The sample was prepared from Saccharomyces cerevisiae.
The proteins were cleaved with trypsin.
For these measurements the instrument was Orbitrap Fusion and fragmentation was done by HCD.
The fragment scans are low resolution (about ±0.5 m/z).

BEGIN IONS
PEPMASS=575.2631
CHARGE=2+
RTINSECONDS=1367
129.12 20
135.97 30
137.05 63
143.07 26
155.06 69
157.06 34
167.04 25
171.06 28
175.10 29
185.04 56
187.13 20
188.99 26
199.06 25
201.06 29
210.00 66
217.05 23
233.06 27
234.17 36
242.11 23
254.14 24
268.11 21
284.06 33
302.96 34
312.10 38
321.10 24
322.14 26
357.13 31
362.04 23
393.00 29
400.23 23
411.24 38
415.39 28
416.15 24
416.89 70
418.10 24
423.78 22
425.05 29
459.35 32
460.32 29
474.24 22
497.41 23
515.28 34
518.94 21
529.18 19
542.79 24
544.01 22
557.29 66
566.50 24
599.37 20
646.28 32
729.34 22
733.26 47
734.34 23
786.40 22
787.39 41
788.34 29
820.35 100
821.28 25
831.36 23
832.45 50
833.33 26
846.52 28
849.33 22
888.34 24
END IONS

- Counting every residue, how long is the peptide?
  11 residues.

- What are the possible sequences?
  ESISSMDSASK(+8.01) (0.99)

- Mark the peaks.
  820.35	y8
155.06	y1
137.05	y1-H2O
733.26	y7
312.10	b3-H2O
515.28	y5
646.28	y6
188.99	a2
199.06	b2-H2O
821.28	y8 13C
566.50	prec-H2O(2+)
400.23	y4
734.34	y7 13C
217.05	b2
242.11	y2

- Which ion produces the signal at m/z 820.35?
  m/z 820.35: y8, the last 8 residues (SSMDSASK), charge 1+.

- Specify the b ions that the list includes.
  b2.